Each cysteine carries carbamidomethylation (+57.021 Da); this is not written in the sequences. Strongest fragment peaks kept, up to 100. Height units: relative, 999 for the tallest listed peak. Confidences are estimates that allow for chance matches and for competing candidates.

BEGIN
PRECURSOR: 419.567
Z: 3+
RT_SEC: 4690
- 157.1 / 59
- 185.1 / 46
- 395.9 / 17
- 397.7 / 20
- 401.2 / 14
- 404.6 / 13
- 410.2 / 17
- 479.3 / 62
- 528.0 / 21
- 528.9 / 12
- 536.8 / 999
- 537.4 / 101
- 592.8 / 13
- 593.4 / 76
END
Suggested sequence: ALDYLENFK[+8.0142]K[+8.0142] (strong)
Chemical formula: C46[13C]12H89N9[15N]4O17 | Cleavages seen: 4 of 9 | Species: Staphylococcus aureus | Precursor neutral mass: 1255.679 Da
Assigned peaks: a(2) (157.1), b(2) (185.1), y(6)++ (397.7), y(7)++ (479.3), y(8)-H2O++ (528.0), y(8)++ (536.8), y(9)++ (593.4)

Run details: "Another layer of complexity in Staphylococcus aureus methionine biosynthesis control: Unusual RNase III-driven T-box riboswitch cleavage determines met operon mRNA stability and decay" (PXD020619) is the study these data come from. The sample material stems from Staphylococcus aureus subsp. aureus str. Newman. Protease: trypsin. Fragment ions were generated by CID. MS2 resolution: low (0.5 m/z tolerance).